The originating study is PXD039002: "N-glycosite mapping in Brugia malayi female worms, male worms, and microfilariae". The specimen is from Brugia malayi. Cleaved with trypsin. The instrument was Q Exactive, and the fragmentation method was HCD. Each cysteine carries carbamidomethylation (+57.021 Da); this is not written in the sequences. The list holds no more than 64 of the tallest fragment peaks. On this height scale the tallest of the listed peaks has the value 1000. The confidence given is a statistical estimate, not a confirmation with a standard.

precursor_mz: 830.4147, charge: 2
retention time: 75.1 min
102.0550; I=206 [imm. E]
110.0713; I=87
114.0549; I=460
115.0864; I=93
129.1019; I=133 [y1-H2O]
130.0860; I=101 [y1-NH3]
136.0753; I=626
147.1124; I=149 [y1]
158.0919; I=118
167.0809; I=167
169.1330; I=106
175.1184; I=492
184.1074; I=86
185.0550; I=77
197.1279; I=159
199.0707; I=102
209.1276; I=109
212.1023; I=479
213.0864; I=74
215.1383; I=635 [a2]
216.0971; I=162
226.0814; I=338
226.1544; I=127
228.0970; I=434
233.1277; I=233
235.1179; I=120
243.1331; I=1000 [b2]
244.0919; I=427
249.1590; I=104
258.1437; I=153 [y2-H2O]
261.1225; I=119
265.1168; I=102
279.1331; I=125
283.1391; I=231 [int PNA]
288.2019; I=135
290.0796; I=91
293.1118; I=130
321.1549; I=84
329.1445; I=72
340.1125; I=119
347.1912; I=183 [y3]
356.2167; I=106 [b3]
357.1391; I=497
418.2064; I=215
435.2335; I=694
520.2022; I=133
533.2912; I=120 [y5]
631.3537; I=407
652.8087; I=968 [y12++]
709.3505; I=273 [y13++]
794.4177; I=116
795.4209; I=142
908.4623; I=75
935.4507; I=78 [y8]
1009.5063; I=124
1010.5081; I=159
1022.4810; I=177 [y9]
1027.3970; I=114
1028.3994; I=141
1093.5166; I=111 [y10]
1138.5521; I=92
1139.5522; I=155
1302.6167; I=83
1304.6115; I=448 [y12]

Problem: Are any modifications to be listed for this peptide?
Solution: No, nothing to report.

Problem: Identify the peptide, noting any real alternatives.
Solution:
1. LEIPNASCELSVAEK - 99%

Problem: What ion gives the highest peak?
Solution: m/z 243.1331: b2, the first 2 residues (LE), charge 1+.

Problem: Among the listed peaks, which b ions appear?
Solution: b2 and b3.

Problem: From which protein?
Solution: Nuclear anchorage defective protein ANC-1, putative (Bm11366, A0A4E9FIL2), residues 2348 to 2362 (shared; other genes: 1).